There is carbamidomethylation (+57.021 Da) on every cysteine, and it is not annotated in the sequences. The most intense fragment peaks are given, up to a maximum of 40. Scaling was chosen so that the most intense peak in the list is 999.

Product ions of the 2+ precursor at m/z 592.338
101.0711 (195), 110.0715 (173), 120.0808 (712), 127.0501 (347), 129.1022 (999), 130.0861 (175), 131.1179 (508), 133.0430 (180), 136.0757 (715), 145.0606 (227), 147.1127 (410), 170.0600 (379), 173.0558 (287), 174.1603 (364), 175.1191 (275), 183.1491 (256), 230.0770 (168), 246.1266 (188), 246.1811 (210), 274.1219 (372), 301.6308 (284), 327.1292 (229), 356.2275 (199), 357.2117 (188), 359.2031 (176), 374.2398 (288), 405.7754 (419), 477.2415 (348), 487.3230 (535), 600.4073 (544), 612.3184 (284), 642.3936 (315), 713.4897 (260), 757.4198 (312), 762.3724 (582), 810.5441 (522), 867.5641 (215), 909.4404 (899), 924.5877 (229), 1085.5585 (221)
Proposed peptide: GDSGGPLLIQVK
Estimated probability: 99%
Other contenders: none found
Modifications: none
Formula: C52H90N14O17
Matched intensity: 42%
Cleavages seen: 10 of 11
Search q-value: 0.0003
Order not shown by the fragments: G1-D2
Fragment ions:
101.0711 195 imm. Q
110.0715 173 unassigned
120.0808 712 unassigned
127.0501 347 unassigned
129.1022 999 y1-18
130.0861 175 y1-17
131.1179 508 unassigned
133.0430 180 unassigned
136.0757 715 unassigned
145.0606 227 a2
147.1127 410 y1
170.0600 379 unassigned
173.0558 287 b2
174.1603 364 unassigned
175.1191 275 unassigned
183.1491 256 unassigned
230.0770 168 unassigned
246.1266 188 unassigned
246.1811 210 y2
274.1219 372 unassigned
301.6308 284 unassigned
327.1292 229 unassigned
356.2275 199 y3-18
357.2117 188 y3-17
359.2031 176 unassigned
374.2398 288 y3
405.7754 419 y7(2+)
477.2415 348 unassigned
487.3230 535 y4
600.4073 544 y5
612.3184 284 unassigned
642.3936 315 unassigned
713.4897 260 y6
757.4198 312 unassigned
762.3724 582 unassigned
810.5441 522 y7
867.5641 215 y8
909.4404 899 unassigned
924.5877 229 y9
1085.5585 221 unassigned

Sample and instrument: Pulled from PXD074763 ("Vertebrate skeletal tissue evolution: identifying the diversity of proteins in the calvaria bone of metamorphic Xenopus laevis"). The sample was sourced from Xenopus laevis. Conditions of this sample: material: calvaria bone (frontoparietal); time: stage NF60 (metamorphic tadpole). Digestion: trypsin. Instrument = Q Exactive HF-X; fragmentation = HCD.